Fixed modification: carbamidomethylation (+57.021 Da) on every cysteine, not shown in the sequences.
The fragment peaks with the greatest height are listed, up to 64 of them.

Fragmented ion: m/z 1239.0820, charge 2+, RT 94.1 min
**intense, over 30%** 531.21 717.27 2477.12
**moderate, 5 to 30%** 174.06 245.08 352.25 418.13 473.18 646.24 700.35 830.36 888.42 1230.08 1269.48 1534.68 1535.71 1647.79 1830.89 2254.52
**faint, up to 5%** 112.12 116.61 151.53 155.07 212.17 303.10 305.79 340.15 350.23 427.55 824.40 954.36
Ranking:
* (ac)-MEDLDALLSDLETTTSHMSRLG | probable, 90%
Mass error: +1.3 ppm | Share of listed intensity explained: 45% | Bond coverage: 9 of 21 | Organism: Mus musculus | Measured neutral mass: 2476.149 Da
Fragment annotation:
mz,ion
531.21,b4
717.27,b6
830.36,b7
646.24,b5
418.13,b3
1647.79,y15
473.18,internal EDLD
245.08,internal ED
174.06,b1
700.35,y6
888.42,y8
303.10,b2
824.40,y15++

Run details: Sample from Mus musculus. Tissue homogenised in 6M guanidine HCl, proteins precipitated with 80% acetonitrile, HLB micro-elution SPE, reduction and alkylation; nano and normal flow LC-MS/MS on Ultimate 3000 with Q Exactive Plus, data-dependent acquisition, intact peptide search. Sample conditions: extract: 80% acetonitrile supernatant, HLB solid phase extraction, reduced and alkylated peptides. The spectra come from peptides that were not subjected to protease digestion.